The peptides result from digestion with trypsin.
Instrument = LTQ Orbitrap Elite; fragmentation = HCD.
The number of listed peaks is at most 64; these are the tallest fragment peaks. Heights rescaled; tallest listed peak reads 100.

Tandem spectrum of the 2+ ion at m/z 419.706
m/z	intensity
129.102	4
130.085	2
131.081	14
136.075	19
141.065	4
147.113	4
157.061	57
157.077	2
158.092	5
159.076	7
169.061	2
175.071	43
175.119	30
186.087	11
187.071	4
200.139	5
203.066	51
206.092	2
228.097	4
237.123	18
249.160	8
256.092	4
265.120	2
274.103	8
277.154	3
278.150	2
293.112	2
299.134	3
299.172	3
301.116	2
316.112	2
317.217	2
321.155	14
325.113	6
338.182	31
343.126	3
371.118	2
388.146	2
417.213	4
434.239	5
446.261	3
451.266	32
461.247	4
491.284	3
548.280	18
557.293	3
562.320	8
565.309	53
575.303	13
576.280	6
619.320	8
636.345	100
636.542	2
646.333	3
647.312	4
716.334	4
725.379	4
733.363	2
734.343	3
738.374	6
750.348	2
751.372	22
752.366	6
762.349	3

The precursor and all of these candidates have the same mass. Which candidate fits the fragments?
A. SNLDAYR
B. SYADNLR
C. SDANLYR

C

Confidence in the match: 99%
Labelled peaks:
636.345  y(5)
565.309  y(4)
203.066  b(2)
175.071  a(2)
451.266  y(3)
338.182  y(2)
175.119  y(1)
751.372  y(6)
136.075  immonium Y
548.280  y(4)-NH3
321.155  y(2)-NH3
186.087  internal AN
619.320  y(5)-NH3
274.103  b(3)
249.160  internal LY-CO
159.076  internal DA-CO
158.092  y(1)-NH3
434.239  y(3)-NH3
256.092  b(3)-H2O
187.071  internal DA
299.172  internal ANL
734.343  y(6)-NH3
277.154  internal LY
388.146  b(4)
733.363  y(6)-H2O
301.116  internal DAN
371.118  b(4)-NH3